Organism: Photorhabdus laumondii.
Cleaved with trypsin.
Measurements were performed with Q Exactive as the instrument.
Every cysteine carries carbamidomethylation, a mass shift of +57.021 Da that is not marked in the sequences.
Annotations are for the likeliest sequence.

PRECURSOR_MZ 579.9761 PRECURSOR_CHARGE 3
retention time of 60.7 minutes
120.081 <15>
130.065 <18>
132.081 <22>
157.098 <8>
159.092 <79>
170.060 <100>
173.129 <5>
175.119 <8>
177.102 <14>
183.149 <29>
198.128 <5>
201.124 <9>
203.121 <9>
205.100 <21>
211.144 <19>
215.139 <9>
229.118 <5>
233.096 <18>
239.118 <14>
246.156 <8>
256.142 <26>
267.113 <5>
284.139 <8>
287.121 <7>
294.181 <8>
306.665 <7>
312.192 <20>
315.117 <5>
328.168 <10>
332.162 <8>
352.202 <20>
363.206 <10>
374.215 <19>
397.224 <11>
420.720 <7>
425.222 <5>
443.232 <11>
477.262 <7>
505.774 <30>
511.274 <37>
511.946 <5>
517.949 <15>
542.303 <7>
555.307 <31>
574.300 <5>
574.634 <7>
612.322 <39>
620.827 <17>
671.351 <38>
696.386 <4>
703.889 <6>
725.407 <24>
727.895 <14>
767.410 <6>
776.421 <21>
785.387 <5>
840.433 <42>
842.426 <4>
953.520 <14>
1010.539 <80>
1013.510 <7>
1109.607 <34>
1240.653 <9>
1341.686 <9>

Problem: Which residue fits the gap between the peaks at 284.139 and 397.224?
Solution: Observed 113.085, residue mass 113.084, matched to leucine or isoleucine (L/I).

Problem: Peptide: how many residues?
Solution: 15 amino acid residues.

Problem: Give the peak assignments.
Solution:
mz,ion
175.119,y1 +R
246.156,y2 +A
374.215,y3 +Q
511.274,y4 +H
256.142,y4^2
612.322,y5 +T
306.665,y5^2
725.407,y6 +L
363.206,y6^2
840.433,y7 +D
420.720,y7^2
953.520,y8 +L
477.262,y8^2
1010.539,y9 +G
505.774,y9^2
1109.607,y10 +V
555.307,y10^2
1240.653,y11 +M
620.827,y11^2
1341.686,y12 +T
671.351,y12^2
727.895,y13^2 +L
776.421,y14^2 +P
517.949,y14^3
284.139,b2 +WP
397.224,b3 +L
1013.510,b9
574.300,precursor-17^3
157.098,VG internal
183.149,PL-28 internal
201.124,LD-28 internal
205.100,TM-28 internal
211.144,PL internal
215.139,LT internal
229.118,LD internal
233.096,TM internal
239.118,TH internal
294.181,PLT-18 internal
312.192,PLT internal
332.162,TMV internal
352.202,LTH internal
443.232,PLTM internal
542.303,PLTMV internal
159.092,Imm-W
574.634,precursor-17^3 13C

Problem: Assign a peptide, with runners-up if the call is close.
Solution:
1) WPLTMVGLDLTHQAR: 99%